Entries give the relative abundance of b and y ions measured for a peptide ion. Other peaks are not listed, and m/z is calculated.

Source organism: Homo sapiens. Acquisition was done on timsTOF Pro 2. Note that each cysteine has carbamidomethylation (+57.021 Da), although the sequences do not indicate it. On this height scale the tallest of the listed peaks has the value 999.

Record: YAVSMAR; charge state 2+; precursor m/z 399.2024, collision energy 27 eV
[
1. 235.1077 (203) (b2)
2. 246.1561 (203) (y2)
3. 377.1966 (102) (y3)
4. 464.2286 (803) (y4)
5. 563.2970 (999) (y5)
6. 634.3341 (519) (y6)
]

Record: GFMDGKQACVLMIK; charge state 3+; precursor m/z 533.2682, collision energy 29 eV
[
1. 260.1969 (624) (y2)
2. 391.2374 (583) (y3)
3. 504.3214 (888) (y4)
4. 545.8092 (777) (y9++)
5. 574.3199 (555) (y10++)
6. 603.3898 (333) (y5)
7. 631.8334 (999) (y11++)
8. 697.3536 (180) (y12++)
9. 763.4205 (153) (y6)
10. 764.3396 (139) (b7)
11. 834.4576 (291) (y7)
12. 962.5162 (153) (y8)
13. 1090.6111 (458) (y9)
14. 1147.6326 (624) (y10)
15. 1262.6595 (694) (y11)
]

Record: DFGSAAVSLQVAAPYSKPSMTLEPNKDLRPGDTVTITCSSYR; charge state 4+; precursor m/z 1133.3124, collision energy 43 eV
[
1. 320.1241 (767) (b3)
2. 549.2303 (304) (b6)
3. 648.2988 (449) (b7)
4. 863.4330 (999) (y15++)
5. 1146.5790 (304) (b12)
6. 1187.5725 (666) (y10)
7. 1217.6161 (348) (b13)
8. 1403.1918 (941) (b27++)
9. 1419.6917 (941) (y25++)
]

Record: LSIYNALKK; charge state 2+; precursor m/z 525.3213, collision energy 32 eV
[
1. 275.2078 (477) (y2)
2. 459.3289 (612) (y4)
3. 573.3719 (423) (y5)
4. 662.3508 (603) (b6)
5. 736.4352 (999) (y6)
6. 849.5193 (585) (y7)
7. 903.5298 (108) (b8)
8. 936.5513 (711) (y8)
]

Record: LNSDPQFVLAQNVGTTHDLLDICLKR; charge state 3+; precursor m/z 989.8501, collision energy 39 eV
[
1. 228.1343 (241) (b2)
2. 315.1663 (307) (b3)
3. 430.1932 (582) (b4)
4. 527.2460 (384) (b5)
5. 655.3046 (340) (b6)
6. 689.4127 (494) (y5)
7. 742.8981 (516) (y12++)
8. 802.3730 (384) (b7)
9. 820.9431 (670) (y14++)
10. 877.9645 (263) (y15++)
11. 901.4414 (417) (b8)
12. 969.4713 (593) (b18++)
13. 977.5124 (285) (y17++)
14. 1014.5255 (230) (b9)
15. 1030.6078 (329) (y8)
16. 1034.0544 (615) (y18++)
17. 1083.5886 (746) (y19++)
18. 1140.0687 (263) (b21++)
19. 1157.1228 (143) (y20++)
20. 1269.6785 (274) (y22++)
21. 1327.1920 (582) (y23++)
22. 1327.6641 (999) (b12)
23. 1370.7080 (505) (y24++)
24. 1427.7295 (724) (y25++)
]

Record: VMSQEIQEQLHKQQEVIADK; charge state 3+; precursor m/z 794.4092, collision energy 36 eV
[
1. 446.2609 (489) (y4)
2. 529.7957 (652) (y9++)
3. 545.3293 (347) (y5)
4. 575.2494 (275) (b5)
5. 598.3251 (479) (y10++)
6. 674.3719 (112) (y6)
7. 688.3334 (469) (b6)
8. 802.4305 (489) (y7)
9. 847.4470 (999) (y14++)
10. 854.4278 (601) (b14++)
11. 903.9891 (550) (y15++)
12. 968.4833 (897) (b16++)
13. 968.5104 (520) (y16++)
14. 1025.0253 (245) (b17++)
15. 1032.5397 (133) (y17++)
16. 1076.0557 (826) (y18++)
17. 1141.5759 (214) (y19++)
18. 1436.7856 (245) (y12)
]